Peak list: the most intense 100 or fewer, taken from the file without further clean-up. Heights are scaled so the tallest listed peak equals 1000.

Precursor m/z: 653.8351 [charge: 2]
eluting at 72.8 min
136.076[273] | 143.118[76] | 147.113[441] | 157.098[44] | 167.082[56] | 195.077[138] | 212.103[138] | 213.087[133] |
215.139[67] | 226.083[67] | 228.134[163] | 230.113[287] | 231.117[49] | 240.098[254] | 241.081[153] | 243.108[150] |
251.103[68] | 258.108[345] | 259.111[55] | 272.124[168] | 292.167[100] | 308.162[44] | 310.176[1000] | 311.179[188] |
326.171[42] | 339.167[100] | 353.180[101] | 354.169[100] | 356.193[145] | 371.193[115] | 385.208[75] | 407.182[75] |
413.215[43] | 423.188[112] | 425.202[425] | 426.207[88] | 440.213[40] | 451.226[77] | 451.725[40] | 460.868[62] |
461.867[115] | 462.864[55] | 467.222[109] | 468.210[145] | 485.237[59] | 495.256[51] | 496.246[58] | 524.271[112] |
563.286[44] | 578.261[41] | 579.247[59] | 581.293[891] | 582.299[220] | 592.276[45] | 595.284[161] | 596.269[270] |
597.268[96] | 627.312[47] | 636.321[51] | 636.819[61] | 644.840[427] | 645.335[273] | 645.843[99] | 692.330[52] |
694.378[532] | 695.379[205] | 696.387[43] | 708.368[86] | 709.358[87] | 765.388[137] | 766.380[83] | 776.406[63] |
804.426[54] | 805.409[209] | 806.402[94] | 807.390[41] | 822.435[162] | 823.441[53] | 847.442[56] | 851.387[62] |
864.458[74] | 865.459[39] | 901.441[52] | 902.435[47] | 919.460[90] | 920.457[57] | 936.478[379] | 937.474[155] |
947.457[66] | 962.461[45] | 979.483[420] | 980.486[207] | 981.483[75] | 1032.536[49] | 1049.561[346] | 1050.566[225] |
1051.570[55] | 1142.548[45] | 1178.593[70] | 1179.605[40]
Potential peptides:
  QELNQLGVDYK	99%
Modifications: none
Chemical formula: C57H91N15O20
Monoisotopic mass: 1305.6565 Da
Error: -0.6 ppm
Matched intensity: 76%
Backbone bonds with an ion: 9 of 10
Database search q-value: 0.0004
Protein's organism: Streptococcus pneumoniae
Neutral mass: 1305.656 Da
Residues the ladder does not order: Q1-E2
Fragment annotation:
ion	m/z
y1	147.113
y2	310.176
y3	425.202
y4	524.271
y5	581.293
y6	694.378
y7	822.435
y8	936.478
y9	1049.561
b2	258.108
b3	371.193
b4	485.237
y2-H2O	292.167
y5-H2O	563.286
y7-H2O	804.426
y7-NH3	805.409
y8-NH3	919.460
y9-NH3	1032.536
b2-H2O	240.098
b2-NH3	241.081
b3-H2O	353.180
b3-NH3	354.169
b4-H2O	467.222
b4-NH3	468.210
b5-H2O	595.284
b5-NH3	596.269
b6-H2O	708.368
b6-NH3	709.358
b7-H2O	765.388
b7-NH3	766.380
b8-H2O	864.458
b9-H2O	979.483
b10-H2O	1142.548
a2	230.113
int. GV	157.098
int. LN	228.134
int. NQ	243.108
int. GVD	272.124
int. LNQ	356.193
int. LGVD	385.208
int. NQLG	413.215
Y immonium	136.076
a2 isotope	231.117
b2 isotope	259.111
y2 isotope	311.179
y3 isotope	426.207
y5 isotope	582.299
b5-NH3 isotope	597.268
y6 isotope	695.379
y6 2nd isotope	696.387
y7 isotope	823.441
b8-H2O isotope	865.459
y8-NH3 isotope	920.457
y8 isotope	937.474
b9-H2O isotope	980.486
b9-H2O 2nd isotope	981.483
y9 isotope	1050.566
y9 2nd isotope	1051.570

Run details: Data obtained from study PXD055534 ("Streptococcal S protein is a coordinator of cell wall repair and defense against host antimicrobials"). Taxonomy: Streptococcus pneumoniae D39. Sample details: strain: D39; material: cell lysate; medium: C+Y medium; time: exponential phase (OD600 0.2); extract: GFP-Trap pull-down. The digest was prepared with trypsin. The instrument used was Orbitrap Exploris 480.